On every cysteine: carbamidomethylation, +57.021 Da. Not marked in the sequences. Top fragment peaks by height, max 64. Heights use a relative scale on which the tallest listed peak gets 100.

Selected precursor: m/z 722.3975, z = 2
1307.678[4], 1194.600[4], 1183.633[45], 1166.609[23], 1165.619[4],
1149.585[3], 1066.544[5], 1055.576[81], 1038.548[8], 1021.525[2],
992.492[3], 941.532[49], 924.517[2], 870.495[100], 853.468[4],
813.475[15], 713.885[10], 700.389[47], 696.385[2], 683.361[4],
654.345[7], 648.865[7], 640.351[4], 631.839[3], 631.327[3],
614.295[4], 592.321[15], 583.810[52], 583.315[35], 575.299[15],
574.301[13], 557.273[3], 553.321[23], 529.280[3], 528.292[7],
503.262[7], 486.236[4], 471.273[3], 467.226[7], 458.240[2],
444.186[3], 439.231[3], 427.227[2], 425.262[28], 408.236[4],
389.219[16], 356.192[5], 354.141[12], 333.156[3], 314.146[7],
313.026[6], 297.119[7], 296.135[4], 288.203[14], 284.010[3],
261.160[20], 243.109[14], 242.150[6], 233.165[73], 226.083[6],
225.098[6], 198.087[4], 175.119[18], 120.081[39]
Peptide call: FIQNAGLFQHLR
Probability correct: 99%
Precursor error: +1.5 ppm | Share of listed intensity explained: 83% | Bonds covered: 11 of 11 | Source protein: Zinc finger and SCAN domain-containing protein 31 (ZSCAN31, Q96LW9) | Taxon: Homo sapiens | Precursor neutral mass: 1442.780 Da | Order taken from the database: none
Peak assignments: 870.495 (y7), 1055.576 (y9), 233.165 (a2), 583.810 (y10-NH3^2), 941.532 (y8), 700.389 (y5), 1183.633 (y10), 120.081 (imm F), 425.262 (y3), 553.321 (y4), 1166.609 (y10-NH3), 261.160 (b2), 175.119 (y1), 389.219 (b3), 813.475 (y6), 592.321 (y10^2), 243.109 (int. QN), 288.203 (y2), 574.301 (b5), 713.885 (precursor-NH3^2), 1038.548 (y9-NH3), 528.292 (y9^2), 314.146 (int. QNA), 648.865 (y11^2), 503.262 (b4), 242.150 (int. IQ), 356.192 (int. IQN), 408.236 (y3-NH3), 853.468 (y7-NH3), 614.295 (b6-NH3), 486.236 (b4-NH3), 683.361 (y5-NH3), 640.351 (y11-NH3^2), 557.273 (b5-NH3), 471.273 (y8^2), 427.227 (int. IQNA)

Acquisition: The origin of the sample is Homo sapiens. Fragmentation method: HCD.